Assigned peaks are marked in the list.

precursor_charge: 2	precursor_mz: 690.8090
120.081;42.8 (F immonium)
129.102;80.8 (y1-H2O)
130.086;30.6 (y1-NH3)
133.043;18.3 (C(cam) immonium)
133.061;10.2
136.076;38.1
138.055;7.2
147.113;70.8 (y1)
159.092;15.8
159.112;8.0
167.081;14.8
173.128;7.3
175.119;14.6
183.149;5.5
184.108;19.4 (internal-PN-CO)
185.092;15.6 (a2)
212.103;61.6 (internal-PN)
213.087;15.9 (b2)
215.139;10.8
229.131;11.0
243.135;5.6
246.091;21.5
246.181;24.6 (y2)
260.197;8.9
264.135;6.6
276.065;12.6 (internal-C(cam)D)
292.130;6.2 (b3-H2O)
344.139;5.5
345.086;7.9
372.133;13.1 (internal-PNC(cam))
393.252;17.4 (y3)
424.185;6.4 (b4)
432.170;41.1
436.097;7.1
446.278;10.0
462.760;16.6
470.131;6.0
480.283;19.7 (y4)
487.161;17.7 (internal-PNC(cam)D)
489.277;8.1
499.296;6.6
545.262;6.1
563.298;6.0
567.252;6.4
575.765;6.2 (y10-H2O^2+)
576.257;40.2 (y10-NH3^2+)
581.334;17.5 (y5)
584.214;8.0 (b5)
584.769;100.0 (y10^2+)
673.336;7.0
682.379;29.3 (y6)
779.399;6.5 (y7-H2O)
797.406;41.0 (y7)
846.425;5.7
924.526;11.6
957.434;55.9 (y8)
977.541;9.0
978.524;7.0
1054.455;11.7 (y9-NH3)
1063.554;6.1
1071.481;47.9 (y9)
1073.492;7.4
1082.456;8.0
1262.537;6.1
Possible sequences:
1. (pyro)-QTPNC(cam)DTTSFVK 99%
Mods: cyclisation to pyroglutamate on the N-terminus and carbamidomethylation on C5
Formula: C58H89N15O22S
Monoisotopic mass: 1379.6027 Da
Precursor mass error: +0.5 ppm
Intensity explained: 69%
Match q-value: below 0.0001
Taxon: Dicentrarchus labrax

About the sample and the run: The sample analysed here came from Dicentrarchus labrax. Recorded for this sample: material: blood serum. Digestion of the proteins employed trypsin. The instrument was Orbitrap Exploris 480.